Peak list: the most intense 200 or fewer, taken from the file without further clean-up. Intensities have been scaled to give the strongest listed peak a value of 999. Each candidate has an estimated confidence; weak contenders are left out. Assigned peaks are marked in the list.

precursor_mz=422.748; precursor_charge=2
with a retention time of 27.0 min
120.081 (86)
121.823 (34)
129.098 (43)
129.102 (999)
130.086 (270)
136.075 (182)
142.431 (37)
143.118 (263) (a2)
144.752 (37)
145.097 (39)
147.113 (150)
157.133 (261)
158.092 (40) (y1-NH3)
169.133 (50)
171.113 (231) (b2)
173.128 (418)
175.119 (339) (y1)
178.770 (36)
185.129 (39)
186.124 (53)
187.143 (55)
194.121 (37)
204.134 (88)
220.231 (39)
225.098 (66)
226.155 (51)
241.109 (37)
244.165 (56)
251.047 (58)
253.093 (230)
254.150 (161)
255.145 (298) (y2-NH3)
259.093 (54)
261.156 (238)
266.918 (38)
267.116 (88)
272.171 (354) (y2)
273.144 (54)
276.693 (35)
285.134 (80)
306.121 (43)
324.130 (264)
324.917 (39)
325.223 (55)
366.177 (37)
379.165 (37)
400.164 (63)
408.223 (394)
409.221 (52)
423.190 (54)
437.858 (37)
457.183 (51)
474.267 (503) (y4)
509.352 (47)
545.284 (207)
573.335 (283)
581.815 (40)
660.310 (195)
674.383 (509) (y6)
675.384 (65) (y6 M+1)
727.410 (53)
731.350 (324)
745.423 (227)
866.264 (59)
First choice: LGLSTTPR
Match confidence: 90%
Modified residues: none
Elemental formula: C36H65N11O12
Monoisotopic mass: 843.4814 Da
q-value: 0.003
Taxon: Mus musculus
Precursor neutral mass: 843.481 Da
Order not fixed by the main ion series: L1-G2, L3-S4
Likely also present: LADHFGGK (2+, m/z 422.72): y1 147.113, b2 185.129, y2 204.134, y3 261.156, y4 408.223, y5 545.284, y6 660.310, y7 731.350

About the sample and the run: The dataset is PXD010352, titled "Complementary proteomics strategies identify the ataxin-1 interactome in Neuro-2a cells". The sample was prepared from Mus musculus. Proteins were cut into peptides with trypsin. Which instrument? Q Exactive.